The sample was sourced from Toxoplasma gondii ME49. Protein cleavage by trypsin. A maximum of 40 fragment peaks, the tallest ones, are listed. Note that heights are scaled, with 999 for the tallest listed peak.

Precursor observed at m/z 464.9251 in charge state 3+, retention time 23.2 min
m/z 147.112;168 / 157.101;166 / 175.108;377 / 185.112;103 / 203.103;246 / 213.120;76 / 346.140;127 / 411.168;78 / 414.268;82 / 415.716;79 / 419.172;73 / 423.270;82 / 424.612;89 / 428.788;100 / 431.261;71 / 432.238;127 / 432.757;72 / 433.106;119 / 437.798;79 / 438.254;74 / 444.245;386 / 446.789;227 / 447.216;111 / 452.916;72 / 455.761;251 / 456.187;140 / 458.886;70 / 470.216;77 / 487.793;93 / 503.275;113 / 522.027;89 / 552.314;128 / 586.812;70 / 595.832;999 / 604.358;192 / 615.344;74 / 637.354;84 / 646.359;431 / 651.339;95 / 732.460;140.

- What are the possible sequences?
  TTSEELKTATALK (secure, 99%)

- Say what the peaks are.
  147.112 y1; 175.108 a2; 203.103 b2; 414.268 y4-H2O; 419.172 b4; 423.270 y8++; 487.793 y9++; 552.314 y10++; 595.832 y11++; 604.358 y6; 637.354 y12-H2O++; 646.359 y12++; 732.460 y7

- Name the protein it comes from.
  Myosin-A (O00934), residues 5 to 17; number of other genes with the same peptide: 1.

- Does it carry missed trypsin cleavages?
  Cleavage did not occur after K7; the total is 1.

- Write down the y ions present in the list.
  y1, y6, y7, y8, y9, y10, y11 and y12.